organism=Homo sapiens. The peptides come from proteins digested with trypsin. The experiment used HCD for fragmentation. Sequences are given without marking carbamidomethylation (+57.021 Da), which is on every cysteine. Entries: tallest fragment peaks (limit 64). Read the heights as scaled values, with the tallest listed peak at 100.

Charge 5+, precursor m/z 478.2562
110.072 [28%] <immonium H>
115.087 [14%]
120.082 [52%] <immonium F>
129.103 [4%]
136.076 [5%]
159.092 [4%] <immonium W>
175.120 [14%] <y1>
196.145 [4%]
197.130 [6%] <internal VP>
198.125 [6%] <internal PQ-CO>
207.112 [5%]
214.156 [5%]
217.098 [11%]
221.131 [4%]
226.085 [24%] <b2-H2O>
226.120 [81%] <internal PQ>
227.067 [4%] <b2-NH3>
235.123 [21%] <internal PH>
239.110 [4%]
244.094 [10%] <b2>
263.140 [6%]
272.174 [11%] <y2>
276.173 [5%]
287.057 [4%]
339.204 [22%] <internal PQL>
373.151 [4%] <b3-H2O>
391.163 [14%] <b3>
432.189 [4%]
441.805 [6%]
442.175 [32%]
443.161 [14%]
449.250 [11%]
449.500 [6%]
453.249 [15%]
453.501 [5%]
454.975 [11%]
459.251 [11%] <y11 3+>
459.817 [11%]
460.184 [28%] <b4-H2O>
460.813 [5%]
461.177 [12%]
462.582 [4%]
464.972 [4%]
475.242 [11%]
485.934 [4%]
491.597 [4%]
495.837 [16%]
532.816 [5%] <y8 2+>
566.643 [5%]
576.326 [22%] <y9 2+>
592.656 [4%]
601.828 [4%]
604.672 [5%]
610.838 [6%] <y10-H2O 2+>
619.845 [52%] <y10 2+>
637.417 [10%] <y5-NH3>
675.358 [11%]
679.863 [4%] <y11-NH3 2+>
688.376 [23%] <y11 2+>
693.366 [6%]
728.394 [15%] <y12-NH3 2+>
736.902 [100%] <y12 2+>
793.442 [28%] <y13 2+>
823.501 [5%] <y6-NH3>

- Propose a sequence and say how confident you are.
  QDFSVPQLPHSSSHWLRLPR
Match probability: 0.99